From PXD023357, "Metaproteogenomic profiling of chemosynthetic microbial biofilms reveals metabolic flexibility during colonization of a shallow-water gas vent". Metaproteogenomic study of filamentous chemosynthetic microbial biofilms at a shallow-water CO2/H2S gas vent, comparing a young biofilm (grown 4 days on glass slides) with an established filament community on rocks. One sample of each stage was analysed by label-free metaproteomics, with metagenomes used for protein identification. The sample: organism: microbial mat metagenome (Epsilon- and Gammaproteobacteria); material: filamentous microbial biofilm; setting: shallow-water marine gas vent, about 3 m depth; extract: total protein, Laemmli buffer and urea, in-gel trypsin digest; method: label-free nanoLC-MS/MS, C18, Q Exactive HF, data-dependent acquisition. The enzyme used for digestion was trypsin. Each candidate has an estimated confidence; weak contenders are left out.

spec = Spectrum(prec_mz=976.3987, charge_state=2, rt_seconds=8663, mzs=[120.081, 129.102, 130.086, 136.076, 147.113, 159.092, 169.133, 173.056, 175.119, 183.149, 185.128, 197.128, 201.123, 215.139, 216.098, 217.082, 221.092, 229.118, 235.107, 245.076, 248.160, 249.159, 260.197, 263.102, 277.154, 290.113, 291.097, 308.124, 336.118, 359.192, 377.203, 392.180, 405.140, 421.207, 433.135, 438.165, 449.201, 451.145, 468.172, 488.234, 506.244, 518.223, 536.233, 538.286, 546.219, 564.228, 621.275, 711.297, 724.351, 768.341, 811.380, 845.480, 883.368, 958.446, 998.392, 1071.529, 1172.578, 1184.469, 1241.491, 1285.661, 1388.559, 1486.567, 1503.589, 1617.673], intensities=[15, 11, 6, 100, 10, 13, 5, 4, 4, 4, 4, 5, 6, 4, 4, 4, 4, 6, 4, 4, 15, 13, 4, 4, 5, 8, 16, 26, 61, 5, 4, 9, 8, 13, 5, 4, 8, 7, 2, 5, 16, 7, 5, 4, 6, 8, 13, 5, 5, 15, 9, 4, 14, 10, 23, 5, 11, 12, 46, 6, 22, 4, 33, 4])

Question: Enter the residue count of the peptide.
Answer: It has 16 residues.

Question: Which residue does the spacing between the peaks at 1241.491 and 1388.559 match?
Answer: Gap 147.068: phenylalanine (F), residue mass 147.068.

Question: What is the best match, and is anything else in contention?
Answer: N[Deamidated]GYIDFGWDDFDEETK, near certain

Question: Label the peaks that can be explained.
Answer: imm(Y) 136.076, b3+ 336.118, y10+ 1241.491, y12+ 1503.589, a3+ 308.124, y8+ 998.392, y11+ 1388.559, y4+ 506.244, y2+ 248.160, y6+ 768.341, imm(F) 120.081, y7+ 883.368, internal-YI-CO 249.159, a4+ 421.207, imm(W) 159.092, y5+ 621.275, y1-H2O+ 129.102, y1+ 147.113, internal-YID 392.180, b4+ 449.201, b5+ 564.228, internal-ID 229.118, y1-NH3+ 130.086, b5-H2O+ 546.219, internal-ID-CO 201.123, y3-H2O+ 359.192, internal-YI 277.154, b6+ 711.297, y4-H2O+ 488.234, a5+ 536.233, internal-DE 245.076, y3+ 377.203, b2+ 173.056, internal-GY 221.092, internal-DF-CO 235.107, internal-DE-CO 217.082, y12-NH3+ 1486.567, internal-DF 263.102

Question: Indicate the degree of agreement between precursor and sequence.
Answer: We calculate m/z 976.3971, so the error is +1.7 ppm.

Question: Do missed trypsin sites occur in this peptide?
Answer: None present.

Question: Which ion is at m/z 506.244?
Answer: The ion y4+ gives the peak at m/z 506.244; it corresponds to the last 4 residues (EETK), charge 1+.

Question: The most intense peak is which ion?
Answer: Peak at m/z 136.076, assigned imm(Y): the immonium ion of tyrosine.